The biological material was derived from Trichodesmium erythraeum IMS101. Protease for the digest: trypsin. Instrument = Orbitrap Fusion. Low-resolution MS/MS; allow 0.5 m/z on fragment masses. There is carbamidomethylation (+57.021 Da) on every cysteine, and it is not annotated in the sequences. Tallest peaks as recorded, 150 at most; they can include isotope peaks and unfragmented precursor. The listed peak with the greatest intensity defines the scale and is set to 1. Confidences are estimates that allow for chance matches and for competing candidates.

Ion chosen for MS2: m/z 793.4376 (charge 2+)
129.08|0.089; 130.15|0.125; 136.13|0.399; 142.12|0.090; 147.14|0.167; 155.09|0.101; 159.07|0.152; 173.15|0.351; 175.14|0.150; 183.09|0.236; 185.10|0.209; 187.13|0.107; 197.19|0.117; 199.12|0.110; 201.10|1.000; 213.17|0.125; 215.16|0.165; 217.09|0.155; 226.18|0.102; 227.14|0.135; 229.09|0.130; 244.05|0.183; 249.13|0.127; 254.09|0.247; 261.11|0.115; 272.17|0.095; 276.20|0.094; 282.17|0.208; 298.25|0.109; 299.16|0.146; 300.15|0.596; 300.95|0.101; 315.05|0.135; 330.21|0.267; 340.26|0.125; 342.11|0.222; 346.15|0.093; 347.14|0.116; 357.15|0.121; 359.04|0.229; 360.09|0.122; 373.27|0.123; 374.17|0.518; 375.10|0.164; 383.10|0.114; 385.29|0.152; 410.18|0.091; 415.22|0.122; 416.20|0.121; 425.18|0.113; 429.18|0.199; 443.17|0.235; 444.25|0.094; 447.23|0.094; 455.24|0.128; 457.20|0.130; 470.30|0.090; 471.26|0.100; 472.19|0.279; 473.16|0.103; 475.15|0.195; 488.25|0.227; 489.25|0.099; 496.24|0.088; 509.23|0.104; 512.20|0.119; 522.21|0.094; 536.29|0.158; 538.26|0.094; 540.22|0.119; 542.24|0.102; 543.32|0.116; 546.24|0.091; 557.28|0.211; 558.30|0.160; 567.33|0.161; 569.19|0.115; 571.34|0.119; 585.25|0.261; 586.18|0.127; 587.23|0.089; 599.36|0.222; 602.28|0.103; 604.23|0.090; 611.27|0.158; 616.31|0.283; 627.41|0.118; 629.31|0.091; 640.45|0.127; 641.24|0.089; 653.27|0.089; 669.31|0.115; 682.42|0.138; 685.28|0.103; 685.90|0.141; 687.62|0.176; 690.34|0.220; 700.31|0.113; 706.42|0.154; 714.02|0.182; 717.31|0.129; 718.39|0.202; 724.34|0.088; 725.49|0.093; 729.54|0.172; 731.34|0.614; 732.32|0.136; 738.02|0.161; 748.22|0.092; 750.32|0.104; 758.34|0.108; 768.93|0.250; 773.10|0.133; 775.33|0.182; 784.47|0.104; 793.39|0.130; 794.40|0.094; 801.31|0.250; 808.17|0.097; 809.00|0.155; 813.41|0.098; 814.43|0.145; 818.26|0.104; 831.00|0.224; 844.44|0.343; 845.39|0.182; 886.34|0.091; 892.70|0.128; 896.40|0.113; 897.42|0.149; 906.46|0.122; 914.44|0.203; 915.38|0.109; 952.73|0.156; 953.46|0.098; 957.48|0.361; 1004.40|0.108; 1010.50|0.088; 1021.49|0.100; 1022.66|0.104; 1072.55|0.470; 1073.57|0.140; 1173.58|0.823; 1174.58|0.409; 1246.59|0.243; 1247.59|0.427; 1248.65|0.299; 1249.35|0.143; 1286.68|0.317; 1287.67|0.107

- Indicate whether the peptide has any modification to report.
  No, there is none to report.

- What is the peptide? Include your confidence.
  {"EAVITDLLDQDLIK": "secure, 99%"}

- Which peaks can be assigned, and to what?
  201.10 b(2) | 1173.58 y(10) | 731.34 y(6) | 300.15 b(3) | 1072.55 y(9) | 1174.58 y(10) M+1 | 957.48 y(8) | 173.15 a(2) | 844.44 y(7) | 1286.68 y(11) | 616.31 y(5) | 183.09 b(2)-H2O | 488.25 y(4) | 282.17 b(3)-H2O | 845.39 y(7) M+1 | 147.14 y(1) | 611.27 b(6)-H2O | 1073.57 y(9) M+1 | 732.32 y(6) M+1 | 373.27 y(3) | 1287.67 y(11) M+1 | 784.47 precursor-H2O++ | 471.26 y(4)-NH3 | 489.25 y(4) M+1 | 272.17 a(3) | 629.31 b(6) | 470.30 y(4)-H2O or y(8)-H2O++ | 129.08 y(1)-H2O | 724.34 b(7)-H2O | 496.24 b(5)-H2O

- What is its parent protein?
  Uncharacterized protein (Tery_0151, Q11A28), residues 106 to 119.

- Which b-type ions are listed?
  b2, b3 and b6.

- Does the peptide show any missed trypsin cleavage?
  None were missed.